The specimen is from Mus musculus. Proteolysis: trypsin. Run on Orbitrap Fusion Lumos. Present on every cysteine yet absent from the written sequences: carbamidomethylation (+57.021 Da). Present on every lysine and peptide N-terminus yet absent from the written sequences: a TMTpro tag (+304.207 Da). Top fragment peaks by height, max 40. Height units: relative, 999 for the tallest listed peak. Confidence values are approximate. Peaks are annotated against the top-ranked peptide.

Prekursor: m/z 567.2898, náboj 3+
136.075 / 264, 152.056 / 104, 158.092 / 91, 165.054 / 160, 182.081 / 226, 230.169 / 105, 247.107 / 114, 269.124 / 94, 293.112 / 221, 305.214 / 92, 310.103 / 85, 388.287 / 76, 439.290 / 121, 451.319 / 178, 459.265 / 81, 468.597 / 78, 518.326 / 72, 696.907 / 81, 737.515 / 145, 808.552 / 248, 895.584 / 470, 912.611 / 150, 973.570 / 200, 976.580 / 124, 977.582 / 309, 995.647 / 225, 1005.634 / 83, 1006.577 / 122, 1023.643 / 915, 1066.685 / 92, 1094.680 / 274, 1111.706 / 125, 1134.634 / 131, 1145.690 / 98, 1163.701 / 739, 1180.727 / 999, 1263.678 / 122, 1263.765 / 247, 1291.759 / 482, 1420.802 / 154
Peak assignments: {"y1+": 182.081, "b1+": 737.515, "b2+": 808.552, "b3+": 895.584, "b4+": 1023.643, "b5+": 1094.680, "y2-H2O+": 293.112, "b3-H2O++": 439.290, "b4-H2O+": 1005.634, "b6-H3PO4+": 1163.701, "b7-H3PO4+": 1291.759, "b8-H3PO4+": 1420.802, "a4+": 995.647, "a5+": 1066.685, "immonium Y": 136.075, "whole tag": 305.214}
Possible identities: {"KASQAS[Phospho]QEY": 0.98}
PTMs: phosphorylation on S6; Error: +0.0 ppm; Explained intensity: 55%; Backbone bonds with an ion: 6 of 8; Protein match: Histone H2AX (H2ax, P27661); Protein positions: 135-143; Protein's organism: Mus musculus; Measured neutral mass: 1698.848 Da; Order not fixed by the main ion series: S6-E8